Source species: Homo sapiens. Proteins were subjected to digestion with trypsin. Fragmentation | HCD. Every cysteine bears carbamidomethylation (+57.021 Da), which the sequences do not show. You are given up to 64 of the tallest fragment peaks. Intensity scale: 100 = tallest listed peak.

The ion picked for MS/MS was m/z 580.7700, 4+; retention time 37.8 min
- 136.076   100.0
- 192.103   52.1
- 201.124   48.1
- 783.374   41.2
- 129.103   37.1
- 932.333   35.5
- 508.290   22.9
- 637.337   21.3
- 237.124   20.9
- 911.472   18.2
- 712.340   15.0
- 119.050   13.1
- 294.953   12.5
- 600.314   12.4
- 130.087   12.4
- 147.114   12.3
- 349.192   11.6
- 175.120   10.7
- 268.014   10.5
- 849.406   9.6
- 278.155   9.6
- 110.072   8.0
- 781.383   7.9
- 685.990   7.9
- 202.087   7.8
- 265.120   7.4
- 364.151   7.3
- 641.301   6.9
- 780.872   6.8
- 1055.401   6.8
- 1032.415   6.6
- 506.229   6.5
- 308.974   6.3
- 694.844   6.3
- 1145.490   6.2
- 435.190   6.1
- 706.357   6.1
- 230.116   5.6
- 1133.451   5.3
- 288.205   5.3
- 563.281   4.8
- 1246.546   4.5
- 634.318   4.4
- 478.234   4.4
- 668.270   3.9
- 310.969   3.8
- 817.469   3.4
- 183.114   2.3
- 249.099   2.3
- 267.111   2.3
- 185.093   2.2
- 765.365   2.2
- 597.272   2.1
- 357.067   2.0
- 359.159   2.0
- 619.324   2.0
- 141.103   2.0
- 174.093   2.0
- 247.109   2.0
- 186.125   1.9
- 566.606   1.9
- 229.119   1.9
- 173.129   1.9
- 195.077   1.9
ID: YTTQEHGDYSNIKAAYEAMK - very high
Mass error: +1.3 ppm | Matched intensity: 51% | Bond coverage: 12 of 19 | Protein match: Spermatogenesis-associated protein 13 (SPATA13, Q96N96) | Position in protein: 396-415 | Taxon: Homo sapiens | Precursor neutral mass: 2319.051 Da | Order not shown by the fragments: Y1-T2, T3-E5, G7-D8, Y9-I12
Peak annotations: y1 at 147.114, y2 at 278.155, y3 at 349.192, y4 at 478.234, y5 at 641.301, y6 at 712.340, y7 at 783.374, y8 at 911.472, y12++ at 694.844, y14++ at 780.872, y15++ at 849.406, y15+++ at 566.606, y18+++ at 685.990, b2 at 265.120, y1-H2O at 129.103, y1-NH3 at 130.087, y7-H2O at 765.365, b2-H2O at 247.109, a2 at 237.124, internal TQ at 230.116, internal EH-H2O at 249.099, internal EH at 267.111, internal TQE at 359.159, internal AYE at 364.151, internal AAYE at 435.190, immonium H at 110.072, immonium Y at 136.076